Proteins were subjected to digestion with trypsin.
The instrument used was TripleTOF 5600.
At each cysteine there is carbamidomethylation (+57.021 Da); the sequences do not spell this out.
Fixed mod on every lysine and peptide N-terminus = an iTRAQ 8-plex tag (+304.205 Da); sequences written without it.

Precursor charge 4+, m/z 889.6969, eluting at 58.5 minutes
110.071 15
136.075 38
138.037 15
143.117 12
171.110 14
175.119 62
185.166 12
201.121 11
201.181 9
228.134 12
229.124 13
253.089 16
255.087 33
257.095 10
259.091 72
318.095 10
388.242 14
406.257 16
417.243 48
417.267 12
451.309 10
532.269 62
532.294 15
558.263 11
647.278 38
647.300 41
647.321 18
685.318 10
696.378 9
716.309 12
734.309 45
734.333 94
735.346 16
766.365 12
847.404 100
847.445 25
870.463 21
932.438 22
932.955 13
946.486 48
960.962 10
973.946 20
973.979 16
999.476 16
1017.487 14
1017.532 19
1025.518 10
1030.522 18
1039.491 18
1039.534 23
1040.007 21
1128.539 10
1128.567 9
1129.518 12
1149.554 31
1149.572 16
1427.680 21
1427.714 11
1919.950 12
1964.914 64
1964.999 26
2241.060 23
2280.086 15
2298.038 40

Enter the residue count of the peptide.
30 amino acid residues.

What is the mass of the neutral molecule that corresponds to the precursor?
It comes to 3554.758 Da, via (m/z − 1.00728) × 4.

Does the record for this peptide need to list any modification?
Yes, it has deamidation on N26.

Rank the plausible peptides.
TFSTEEEALDLAHDTIYGLGAAVISN(+0.98)DLER
ID confidence: secure

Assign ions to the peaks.
175.119 y(1)
417.243 y(3)
532.269 y(4)
647.300 y(5)
734.333 y(6)
847.404 y(7)
946.486 y(8)
1017.532 y(9)
406.257 b(1)
870.463 b(5)
999.476 b(6)
1128.539 b(7)
1427.680 b(10)
932.438 b(14)(2+)
1964.914 b(15)
1039.534 b(16)(2+)
2241.060 b(17)
1149.554 b(18)(2+)
716.309 y(6)-H2O
1128.567 y(11)-NH3
973.979 b(15)-H2O(2+)
1030.522 b(16)-H2O(2+)
2280.086 b(18)-H2O
201.121 int IS
228.134 int GLG
259.091 int EE
318.095 int SN(+0.98)D
110.071 H immonium
136.075 Y immonium